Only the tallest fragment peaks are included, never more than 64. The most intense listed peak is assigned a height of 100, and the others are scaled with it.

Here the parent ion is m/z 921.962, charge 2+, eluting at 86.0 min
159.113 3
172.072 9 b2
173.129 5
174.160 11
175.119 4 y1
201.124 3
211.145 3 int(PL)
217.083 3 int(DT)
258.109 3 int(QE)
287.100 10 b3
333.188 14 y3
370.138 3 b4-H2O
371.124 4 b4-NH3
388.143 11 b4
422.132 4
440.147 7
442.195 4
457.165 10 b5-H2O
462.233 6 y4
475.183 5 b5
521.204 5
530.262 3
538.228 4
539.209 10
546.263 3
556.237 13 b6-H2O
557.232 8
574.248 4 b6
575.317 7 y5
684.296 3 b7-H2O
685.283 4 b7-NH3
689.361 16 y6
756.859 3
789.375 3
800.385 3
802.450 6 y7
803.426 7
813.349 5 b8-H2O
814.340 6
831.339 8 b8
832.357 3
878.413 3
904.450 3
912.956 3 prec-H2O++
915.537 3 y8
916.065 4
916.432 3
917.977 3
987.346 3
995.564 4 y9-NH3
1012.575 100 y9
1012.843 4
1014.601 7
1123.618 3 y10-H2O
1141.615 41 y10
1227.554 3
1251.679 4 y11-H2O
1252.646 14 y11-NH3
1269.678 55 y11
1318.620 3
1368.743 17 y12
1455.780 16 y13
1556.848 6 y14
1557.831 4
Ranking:
1) NGDTSVQEPLLNLEGTR (confident, 99%)
Modifications: none | Chemical formula: C76H127N23O30 | Share of listed intensity explained: 76% | Backbone bonds with an ion: 14 of 16 | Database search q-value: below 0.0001 | Protein match: 28S ribosomal protein S34, mitochondrial (Mrps34, G3HBN7) | Residues: 181-197 | Neutral mass: 1841.909 Da | Order taken from the database: N1-G2, G15-T16

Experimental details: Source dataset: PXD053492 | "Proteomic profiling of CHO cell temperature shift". The sample was taken from Cricetulus griseus. Cleaved with trypsin. Instrument used: Orbitrap Eclipse. Fragmentation used: HCD.